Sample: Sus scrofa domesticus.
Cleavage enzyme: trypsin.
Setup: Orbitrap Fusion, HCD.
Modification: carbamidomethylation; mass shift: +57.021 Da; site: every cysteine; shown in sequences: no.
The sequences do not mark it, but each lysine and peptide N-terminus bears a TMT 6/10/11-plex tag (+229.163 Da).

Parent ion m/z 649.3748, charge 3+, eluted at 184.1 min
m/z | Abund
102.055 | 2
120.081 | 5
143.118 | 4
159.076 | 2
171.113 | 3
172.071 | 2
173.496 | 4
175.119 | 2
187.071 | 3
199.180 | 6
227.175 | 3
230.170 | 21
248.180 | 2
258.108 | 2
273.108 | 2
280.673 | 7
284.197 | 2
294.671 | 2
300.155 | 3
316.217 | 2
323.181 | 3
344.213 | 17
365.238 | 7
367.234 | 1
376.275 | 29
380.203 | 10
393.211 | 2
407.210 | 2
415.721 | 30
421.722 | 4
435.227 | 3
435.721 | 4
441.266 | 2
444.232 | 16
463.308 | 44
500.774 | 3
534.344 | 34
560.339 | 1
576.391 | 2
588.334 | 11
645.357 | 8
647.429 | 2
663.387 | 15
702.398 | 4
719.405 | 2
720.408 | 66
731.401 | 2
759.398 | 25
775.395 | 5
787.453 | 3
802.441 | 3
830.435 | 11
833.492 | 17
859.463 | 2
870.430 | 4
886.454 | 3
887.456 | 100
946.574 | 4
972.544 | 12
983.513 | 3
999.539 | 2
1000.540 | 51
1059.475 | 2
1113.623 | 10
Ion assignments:
102.055,immonium E
120.081,immonium F
143.118,int GL-28
159.076,int AS
171.113,int GL
172.071,int GN
187.071,int GE
199.180,int LL-28
227.175,int LL
230.170,intact tag
258.108,int GEA
284.197,int GLL
300.155,int LGE
316.217,a1
344.213,b1
376.275,y1
441.266,b2
463.308,y2
534.344,y3
560.339,a3
588.334,b3
645.357,b4
663.387,y4
702.398,y5-18
720.408,y5
731.401,a5
759.398,b5
802.441,a6
830.435,b6
833.492,y6
859.463,a7
870.430,b7-17
887.456,b7
946.574,y7
972.544,a8
983.513,b8-17
1000.540,b8
1113.623,b9
Leading candidate: NPFGNAGLLLGEASK
How sure: confident
Modified residues: only the fixed ones
Formula: C82[13C]8H146N20[15N]2O25
Theoretical neutral mass: 1945.1039 Da
Precursor error: -0.7 ppm
Matched intensity: 81%
Protein: Very long-chain specific acyl-CoA dehydrogenase, mitochondrial (ACADVL, A0A0B8RTA8)
Location: 490-504
Order not fixed by the main ion series: none